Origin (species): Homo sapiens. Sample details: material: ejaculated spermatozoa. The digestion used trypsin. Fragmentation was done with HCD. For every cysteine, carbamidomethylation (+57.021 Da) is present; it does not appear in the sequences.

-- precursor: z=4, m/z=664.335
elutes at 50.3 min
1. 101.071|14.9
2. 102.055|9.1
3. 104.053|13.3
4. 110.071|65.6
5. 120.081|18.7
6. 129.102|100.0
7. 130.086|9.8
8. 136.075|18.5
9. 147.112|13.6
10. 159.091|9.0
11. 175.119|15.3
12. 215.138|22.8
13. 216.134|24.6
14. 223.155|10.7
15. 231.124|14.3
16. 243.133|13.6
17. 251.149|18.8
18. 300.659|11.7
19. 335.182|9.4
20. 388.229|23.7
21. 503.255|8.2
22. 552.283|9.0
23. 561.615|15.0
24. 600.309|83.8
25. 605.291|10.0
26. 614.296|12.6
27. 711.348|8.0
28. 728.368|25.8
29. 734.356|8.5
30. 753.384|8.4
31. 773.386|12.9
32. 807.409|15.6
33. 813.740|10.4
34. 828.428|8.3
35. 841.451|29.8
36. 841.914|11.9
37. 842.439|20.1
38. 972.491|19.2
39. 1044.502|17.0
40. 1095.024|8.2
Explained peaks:
101.071 imm Q
102.055 imm E
104.053 imm M
110.071 imm H
136.075 imm Y
175.119 y1
215.138 int. LT
216.134 b2
223.155 int. HL-CO
251.149 int. HL
300.659 y5^2+
335.182 b3-H2O
388.229 y3
503.255 y4
561.615 b14^3+
600.309 y5
605.291 b15^3+
728.368 y6
753.384 b7
773.386 b13^2+
807.409 y13^2+
813.740 y20^3+
841.451 y7
841.914 b14^2+
972.491 y8
1044.502 y17^2+
1095.024 y18^2+
Rank 1: SKHLTGECKDLIYHMLQPDVNR, 99%
PTMs: only the fixed ones
Calculated monoisotopic mass: 2653.3105 Da
Species: Homo sapiens
Order taken from the database: S1-K2, H3-L4, G6-E7, C8-K9, D10-Y13, V20-N21